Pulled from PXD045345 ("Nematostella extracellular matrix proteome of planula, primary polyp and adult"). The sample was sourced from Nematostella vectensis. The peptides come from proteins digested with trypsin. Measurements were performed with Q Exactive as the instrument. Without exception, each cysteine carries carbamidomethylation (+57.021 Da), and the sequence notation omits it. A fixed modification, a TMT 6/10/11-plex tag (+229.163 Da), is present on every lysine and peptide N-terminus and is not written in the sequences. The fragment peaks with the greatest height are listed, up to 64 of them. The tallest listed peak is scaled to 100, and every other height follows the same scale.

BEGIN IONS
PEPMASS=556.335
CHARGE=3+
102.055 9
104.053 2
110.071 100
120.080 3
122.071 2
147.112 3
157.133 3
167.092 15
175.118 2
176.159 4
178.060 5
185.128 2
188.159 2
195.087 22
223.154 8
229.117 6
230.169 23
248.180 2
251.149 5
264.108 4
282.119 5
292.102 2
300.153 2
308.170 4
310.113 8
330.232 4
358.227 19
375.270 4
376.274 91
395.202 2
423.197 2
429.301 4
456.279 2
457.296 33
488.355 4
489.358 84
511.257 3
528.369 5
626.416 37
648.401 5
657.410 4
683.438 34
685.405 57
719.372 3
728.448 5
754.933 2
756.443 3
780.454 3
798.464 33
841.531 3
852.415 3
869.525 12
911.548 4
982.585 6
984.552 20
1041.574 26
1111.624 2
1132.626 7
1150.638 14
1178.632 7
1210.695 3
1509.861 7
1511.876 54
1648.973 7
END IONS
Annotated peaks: 376.274 y1 | 489.358 y2 | 626.416 y3 | 683.438 y4 | 798.464 y5 | 911.548 y6 | 456.279 y6^2 | 982.585 y7 | 1111.624 y8 | 1210.695 y9 | 358.227 b1 | 457.296 b2 | 685.405 b4 | 756.443 b5 | 869.525 b6 | 984.552 b7 | 1041.574 b8 | 1178.632 b9 | 780.454 y5-18 | 330.232 a1 | 429.301 a2 | 528.369 a3 | 657.410 a4 | 728.448 a5 | 841.531 a6 | 1150.638 a9 | 157.133 int(AI-28) | 167.092 int(GH-28) | 185.128 int(AI) | 195.087 int(GH) | 223.154 int(HI-28) | 229.117 int(VE) | 251.149 int(HI) | 300.153 int(VEA) | 308.170 int(GHI) | 310.113 int(DGH) | 423.197 int(IDGH) | 102.055 imm E | 110.071 imm H | 230.169 tag ion
Peptide: QVVEAIDGHIK
Confidence: near certain, 99%
Alternative assignments: none in contention
Modifications: only the fixed ones | Explained intensity: 84% | Bonds covered: 10 of 10 | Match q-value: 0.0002 | Precursor neutral mass: 1665.983 Da | Residues the ladder does not order: none